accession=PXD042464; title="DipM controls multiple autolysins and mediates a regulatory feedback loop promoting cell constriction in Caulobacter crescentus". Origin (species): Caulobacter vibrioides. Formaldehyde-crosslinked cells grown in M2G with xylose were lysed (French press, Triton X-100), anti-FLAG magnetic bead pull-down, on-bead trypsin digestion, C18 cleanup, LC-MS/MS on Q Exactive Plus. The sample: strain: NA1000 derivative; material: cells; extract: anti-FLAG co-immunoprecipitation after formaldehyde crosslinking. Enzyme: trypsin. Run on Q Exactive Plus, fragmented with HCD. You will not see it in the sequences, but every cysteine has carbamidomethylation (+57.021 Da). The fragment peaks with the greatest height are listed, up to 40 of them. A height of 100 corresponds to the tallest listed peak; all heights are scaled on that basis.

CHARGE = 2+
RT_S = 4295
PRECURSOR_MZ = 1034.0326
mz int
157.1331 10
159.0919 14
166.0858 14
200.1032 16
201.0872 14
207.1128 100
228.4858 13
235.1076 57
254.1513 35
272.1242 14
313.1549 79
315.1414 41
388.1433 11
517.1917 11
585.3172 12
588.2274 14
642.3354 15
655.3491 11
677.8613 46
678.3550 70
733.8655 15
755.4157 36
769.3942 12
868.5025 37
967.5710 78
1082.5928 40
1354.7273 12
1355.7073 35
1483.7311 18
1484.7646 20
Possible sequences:
1) KIAQWQLVDSNAEALSFF 0.99
Mods: none
Elemental formula: C96H143N23O28
Calculated monoisotopic mass: 2066.0473 Da
Share of listed intensity explained: 71%
Bond coverage: 10 of 17
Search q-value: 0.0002
Protein match: Soluble lytic murein transglycosylase SdpA (sdpA, A0A0H3C7P1)
Observed mass: 2066.051 Da
Explained peaks: [(166.09, "y1"), (313.15, "y2"), (755.42, "b6"), (868.50, "b7"), (967.57, "b8"), (1082.59, "b9"), (585.32, "b10++"), (642.34, "b11++"), (1354.73, "b12"), (677.86, "b12++"), (1483.73, "b13"), (733.87, "b13-NH3++"), (769.39, "b14-NH3++"), (200.10, "internal-AQ"), (201.09, "internal-AE"), (207.11, "internal-SF-CO"), (235.11, "internal-SF"), (272.12, "internal-AEA"), (388.14, "internal-DSNA"), (159.09, "Imm-W")]